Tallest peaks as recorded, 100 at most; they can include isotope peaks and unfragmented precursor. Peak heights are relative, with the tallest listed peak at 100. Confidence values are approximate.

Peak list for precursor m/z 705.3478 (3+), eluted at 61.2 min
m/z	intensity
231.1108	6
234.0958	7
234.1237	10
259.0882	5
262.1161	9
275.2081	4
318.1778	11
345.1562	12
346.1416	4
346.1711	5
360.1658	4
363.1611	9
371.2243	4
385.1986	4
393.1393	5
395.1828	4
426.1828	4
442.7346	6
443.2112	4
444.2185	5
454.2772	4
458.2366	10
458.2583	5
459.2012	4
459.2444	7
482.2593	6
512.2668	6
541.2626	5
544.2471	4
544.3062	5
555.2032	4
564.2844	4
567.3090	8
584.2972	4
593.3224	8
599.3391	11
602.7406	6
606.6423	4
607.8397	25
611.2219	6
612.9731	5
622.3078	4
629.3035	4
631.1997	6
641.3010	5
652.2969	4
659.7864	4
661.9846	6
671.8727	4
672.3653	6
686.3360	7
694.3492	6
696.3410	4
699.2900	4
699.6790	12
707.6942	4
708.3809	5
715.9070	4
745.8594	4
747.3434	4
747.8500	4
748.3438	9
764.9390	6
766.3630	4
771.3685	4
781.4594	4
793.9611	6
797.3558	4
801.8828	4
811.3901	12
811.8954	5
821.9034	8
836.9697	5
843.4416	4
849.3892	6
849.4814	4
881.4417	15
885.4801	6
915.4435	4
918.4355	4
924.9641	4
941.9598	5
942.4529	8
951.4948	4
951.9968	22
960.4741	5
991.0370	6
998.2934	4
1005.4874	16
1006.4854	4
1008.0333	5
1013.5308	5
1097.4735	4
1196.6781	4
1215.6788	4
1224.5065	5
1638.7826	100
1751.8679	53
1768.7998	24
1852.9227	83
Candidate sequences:
1) NFTLPTSLTEEGQEEYKK: 90%
Modifications: none | Elemental formula: C93H144N22O34 | Mass error: +0.0 ppm | Bonds covered: 7 of 17 | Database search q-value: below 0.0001 | Neutral mass: 2113.022 Da | Order taken from the database: N1-F2, T6-E11, G12-E14, E15-Y16
What each peak is: 1638.7826 -> y14; 1852.9227 -> y16; 1751.8679 -> y15; 881.4417 -> y7; 345.1562 -> b3-H2O; 699.6790 -> precursor-NH3+++; 811.3901 -> y14-NH3++; 234.1237 -> a2; 458.2366 -> b4-H2O; 363.1611 -> b3; 262.1161 -> b2; 567.3090 -> y4; 811.8954 -> y14-NH3++ M+1; 275.2081 -> y2; 771.3685 -> y13++; 346.1416 -> b3-NH3; 918.4355 -> y16-NH3++

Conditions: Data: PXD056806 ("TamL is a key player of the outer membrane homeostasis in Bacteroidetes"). The biological source of the sample is Flavobacterium johnsoniae. The sample: medium: CYE medium. Peptides were generated by digestion with trypsin. MS used: timsTOF Pro.